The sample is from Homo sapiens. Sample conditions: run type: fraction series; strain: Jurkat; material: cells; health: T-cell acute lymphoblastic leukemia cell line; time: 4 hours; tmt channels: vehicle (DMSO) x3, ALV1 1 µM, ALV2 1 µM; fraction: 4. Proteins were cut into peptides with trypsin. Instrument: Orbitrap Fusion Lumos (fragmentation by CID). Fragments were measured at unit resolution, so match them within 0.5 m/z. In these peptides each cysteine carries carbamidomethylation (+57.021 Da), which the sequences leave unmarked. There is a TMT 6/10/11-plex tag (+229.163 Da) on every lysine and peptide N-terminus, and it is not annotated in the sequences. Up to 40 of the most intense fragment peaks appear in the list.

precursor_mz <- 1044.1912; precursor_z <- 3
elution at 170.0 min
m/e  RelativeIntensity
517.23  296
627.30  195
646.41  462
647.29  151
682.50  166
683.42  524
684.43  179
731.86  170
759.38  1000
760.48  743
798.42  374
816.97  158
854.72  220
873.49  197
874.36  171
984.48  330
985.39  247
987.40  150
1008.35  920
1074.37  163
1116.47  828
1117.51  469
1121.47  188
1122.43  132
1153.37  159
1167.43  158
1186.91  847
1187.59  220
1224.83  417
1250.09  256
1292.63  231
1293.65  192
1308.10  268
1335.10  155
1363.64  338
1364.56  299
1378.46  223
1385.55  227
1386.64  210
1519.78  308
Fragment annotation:
- 517.23: b3
- 646.41: b4
- 647.29: b4 M+1
- 682.50: y10 2+
- 683.42: y4
- 684.43: y4 M+1
- 731.86: y11 2+
- 759.38: b5
- 798.42: y5
- 816.97: y13 2+
- 873.49: y14 2+
- 984.48: y6
- 985.39: y6 M+1
- 987.40: b7
- 1008.35: y17 2+
- 1074.37: b19 2+
- 1116.47: b8
- 1117.51: b8 M+1
- 1121.47: y7
- 1122.43: y7 M+1
- 1167.43: b20 2+
- 1186.91: y20 2+
- 1224.83: b21 2+
- 1292.63: y9
- 1293.65: y9 M+1
- 1308.10: y22 2+
- 1335.10: b23 2+
- 1363.64: y10
- 1364.56: y10 M+1
- 1378.46: b24 2+
- 1385.55: b11
- 1386.64: b11 M+1
- 1519.78: y12
Assignment: TADEIPMEPGDIIGVAGNHWDGYSK, high, 99%
Mods: only the fixed ones
Error: +1.1 ppm
Intensity explained: 85%
Cleavages seen: 17 of 24
From protein: Alpha-(1,6)-fucosyltransferase (FUT8, Q9BYC5)
Species: Homo sapiens
Neutral mass: 3129.552 Da
Order not shown by the fragments: T1-D3, P6-M7, P9-D11, G17-N18, G22-Y23